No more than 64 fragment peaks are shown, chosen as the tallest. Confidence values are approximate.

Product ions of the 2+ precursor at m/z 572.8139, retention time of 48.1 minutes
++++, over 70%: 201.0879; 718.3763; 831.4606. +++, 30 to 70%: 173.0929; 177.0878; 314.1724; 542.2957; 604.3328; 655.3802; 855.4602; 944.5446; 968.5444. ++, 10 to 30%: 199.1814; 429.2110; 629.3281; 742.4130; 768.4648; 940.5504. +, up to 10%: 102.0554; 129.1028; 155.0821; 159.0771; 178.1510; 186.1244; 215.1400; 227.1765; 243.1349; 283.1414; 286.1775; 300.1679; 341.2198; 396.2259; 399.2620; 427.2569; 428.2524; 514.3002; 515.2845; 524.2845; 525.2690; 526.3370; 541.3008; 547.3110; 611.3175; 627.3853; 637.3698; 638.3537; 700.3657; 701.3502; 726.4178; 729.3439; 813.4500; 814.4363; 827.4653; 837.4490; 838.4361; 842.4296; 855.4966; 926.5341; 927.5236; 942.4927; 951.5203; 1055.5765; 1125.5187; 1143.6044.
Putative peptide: AEILNGKEISA, confident
Mods: none
Elemental formula: C49H85N13O18
Calculated mass: 1143.6136 Da
Explained intensity: 79%
Source protein: C-1-tetrahydrofolate synthase, cytoplasmic (MTHFD1, P11586)
Stretches of unproven order: A1-E2
Annotation:
102.0554 → imm(E)
159.0771 → y2-H2O
173.0929 → a2
177.0878 → y2
186.1244 → internal-GK
199.1814 → internal-IL-CO
201.0879 → b2
215.1400 → internal-EI-CO
227.1765 → internal-IL
243.1349 → internal-EI
286.1775 → a3
300.1679 → internal-NGK
314.1724 → b3
341.2198 → internal-ILN
399.2620 → a4
427.2569 → b4
428.2524 → internal-GKEI
429.2110 → internal-NGKE
541.3008 → b5
547.3110 → y5
604.3328 → y6
700.3657 → y7-H2O
701.3502 → y7-NH3
718.3763 → y7
726.4178 → b7
813.4500 → y8-H2O
814.4363 → y8-NH3
827.4653 → a8
831.4606 → y8
837.4490 → b8-H2O
838.4361 → b8-NH3
855.4602 → b8
926.5341 → y9-H2O
927.5236 → y9-NH3
940.5504 → a9
944.5446 → y9
951.5203 → b9-NH3
968.5444 → b9
1055.5765 → b10

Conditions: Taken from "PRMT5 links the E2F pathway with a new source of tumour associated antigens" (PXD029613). This sample is of Homo sapiens origin. Recorded for this sample: strain: HCT116; material: colon cancer cells. The spectra come from peptides that were not subjected to protease digestion. Spectra were acquired on Orbitrap Fusion Lumos.